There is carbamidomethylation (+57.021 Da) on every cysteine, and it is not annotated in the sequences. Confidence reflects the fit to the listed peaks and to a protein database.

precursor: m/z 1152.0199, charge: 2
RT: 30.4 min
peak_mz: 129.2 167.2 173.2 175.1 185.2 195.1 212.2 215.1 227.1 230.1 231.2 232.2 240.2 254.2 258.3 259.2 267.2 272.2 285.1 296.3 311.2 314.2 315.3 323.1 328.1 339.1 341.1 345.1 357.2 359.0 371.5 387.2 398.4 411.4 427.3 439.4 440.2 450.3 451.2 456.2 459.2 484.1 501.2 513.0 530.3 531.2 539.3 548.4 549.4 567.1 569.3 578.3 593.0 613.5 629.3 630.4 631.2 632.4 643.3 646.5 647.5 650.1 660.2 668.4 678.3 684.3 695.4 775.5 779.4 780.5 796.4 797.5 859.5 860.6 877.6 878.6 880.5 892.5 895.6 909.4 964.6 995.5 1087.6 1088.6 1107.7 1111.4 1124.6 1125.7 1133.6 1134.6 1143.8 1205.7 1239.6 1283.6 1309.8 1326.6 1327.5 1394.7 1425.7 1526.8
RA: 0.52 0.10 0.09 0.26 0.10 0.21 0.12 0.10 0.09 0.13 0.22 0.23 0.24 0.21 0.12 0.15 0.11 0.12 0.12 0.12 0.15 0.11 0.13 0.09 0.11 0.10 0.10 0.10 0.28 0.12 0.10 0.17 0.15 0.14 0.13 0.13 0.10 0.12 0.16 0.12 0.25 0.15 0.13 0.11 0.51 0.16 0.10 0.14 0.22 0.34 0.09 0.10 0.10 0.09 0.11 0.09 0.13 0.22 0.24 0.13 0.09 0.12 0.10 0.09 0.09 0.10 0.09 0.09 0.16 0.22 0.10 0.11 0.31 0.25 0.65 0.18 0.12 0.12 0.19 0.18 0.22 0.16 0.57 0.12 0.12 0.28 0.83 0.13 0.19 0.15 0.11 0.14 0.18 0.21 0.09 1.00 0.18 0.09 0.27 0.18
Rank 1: QM(+15.99)EKDETVSDCSPHIANIGR (almost certain)
Modifications: oxidation on M2
Monoisotopic mass: 2302.0318 Da
Matched intensity: 36%
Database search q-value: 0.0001
From protein: F-actin-capping protein subunit beta (CAPZB, P47756)
Location: 196-215
Protein's organism: Homo sapiens
Observed mass: 2302.025 Da
Order not fixed by the main ion series: Q1-E6
Peaks accounted for:
175.1: y1
215.1: y2-NH3
232.2: y2
259.2: b2-NH3
345.1: y3
387.2: b3-H2O
459.2: y4
530.3: y5
531.2: y5 isotope
643.3: y6
780.5: y7
859.5: y8-H2O
877.6: y8
878.6: y8 isotope
964.6: y9
1124.6: y10
1125.7: y10 isotope
1239.6: y11
1326.6: y12
1327.5: y12 isotope
1425.7: y13
1526.8: y14

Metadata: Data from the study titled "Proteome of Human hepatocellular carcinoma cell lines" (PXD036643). Sample from Homo sapiens. Sample details: run type: fraction series; strain: HCCLM3; material: cultured cells; health: hepatocellular carcinoma; medium: DMEM with 10% fetal bovine serum; extract: whole-cell lysate tryptic peptides, high-pH reversed-phase fractionated; fraction: 3. The enzyme used for digestion was trypsin. Spectra from Q Exactive HF, fragmentation method HCD. The fragment scans are low resolution (about ±0.5 m/z).